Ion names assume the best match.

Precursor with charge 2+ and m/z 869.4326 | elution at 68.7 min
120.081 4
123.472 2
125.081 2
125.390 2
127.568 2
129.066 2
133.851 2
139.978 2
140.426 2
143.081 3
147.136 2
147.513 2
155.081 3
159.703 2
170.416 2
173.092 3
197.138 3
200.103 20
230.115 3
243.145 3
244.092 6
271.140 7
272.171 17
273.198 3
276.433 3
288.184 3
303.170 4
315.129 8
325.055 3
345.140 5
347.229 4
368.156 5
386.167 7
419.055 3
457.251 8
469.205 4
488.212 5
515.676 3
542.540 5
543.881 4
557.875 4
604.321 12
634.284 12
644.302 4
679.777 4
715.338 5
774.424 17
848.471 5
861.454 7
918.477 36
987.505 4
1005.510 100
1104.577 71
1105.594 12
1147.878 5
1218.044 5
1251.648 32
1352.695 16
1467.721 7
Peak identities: Imm-F (120.081), int(AG) (129.066), b2 (143.081), b3 (200.103), a4 (243.145), int(GAD) (244.092), b4 (271.140), y2 (272.171), int(AGAD) (315.129), int(GADT) (345.140), b5-H2O (368.156), b5 (386.167), y4 (457.251), b6-H2O (469.205), y5 (604.321), b7 (634.284), b8-H2O (715.338), y7 (774.424), y8 (861.454), y9 (918.477), y10-H2O (987.505), y10 (1005.510), y11 (1104.577), y12 (1251.648), y13 (1352.695), y14 (1467.721)
Candidates:
- AAGADTFVSGSGIFGQPR, 99%
Formula: C76H116N22O25
Theoretical neutral mass: 1736.8482 Da
Species: Candidatus Thiodictyon

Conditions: Source species: Candidatus Thiodictyon syntrophicum str. Cad16. Conditions of this sample: strain: Cad16T; genome: GCA_002813775.1; material: cells from in situ dialysis bag culture; medium: autotrophic Pfennig's medium II; setting: Lake Cadagno chemocline, in situ. The protease used was trypsin. Tandem mass spectra were obtained on Q Exactive by means of HCD fragmentation.